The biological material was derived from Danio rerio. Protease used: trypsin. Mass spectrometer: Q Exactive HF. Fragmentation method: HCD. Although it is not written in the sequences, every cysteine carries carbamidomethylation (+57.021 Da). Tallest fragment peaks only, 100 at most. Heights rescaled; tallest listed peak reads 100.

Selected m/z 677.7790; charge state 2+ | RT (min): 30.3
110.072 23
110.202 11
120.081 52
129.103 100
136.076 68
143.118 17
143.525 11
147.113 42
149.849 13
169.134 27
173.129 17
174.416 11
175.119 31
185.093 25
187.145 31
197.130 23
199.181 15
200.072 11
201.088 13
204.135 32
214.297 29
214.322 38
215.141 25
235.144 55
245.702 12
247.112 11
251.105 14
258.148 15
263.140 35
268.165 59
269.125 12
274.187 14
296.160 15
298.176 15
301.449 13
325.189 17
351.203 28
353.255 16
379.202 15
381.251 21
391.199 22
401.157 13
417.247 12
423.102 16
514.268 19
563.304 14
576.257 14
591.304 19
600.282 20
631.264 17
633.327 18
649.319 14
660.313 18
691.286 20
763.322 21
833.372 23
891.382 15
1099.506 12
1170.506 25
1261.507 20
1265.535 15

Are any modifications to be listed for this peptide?
Yes; oxidation on M1 and oxidation on M5.

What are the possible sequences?
1) M(ox)CDVM(ox)TAYFGK, almost certain

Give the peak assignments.
120.081,immonium F
129.103,y1-H2O
136.076,immonium Y
147.113,y1
204.135,y2
351.203,y3
423.102,b3
514.268,y4

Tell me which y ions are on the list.
y1, y2, y3 and y4.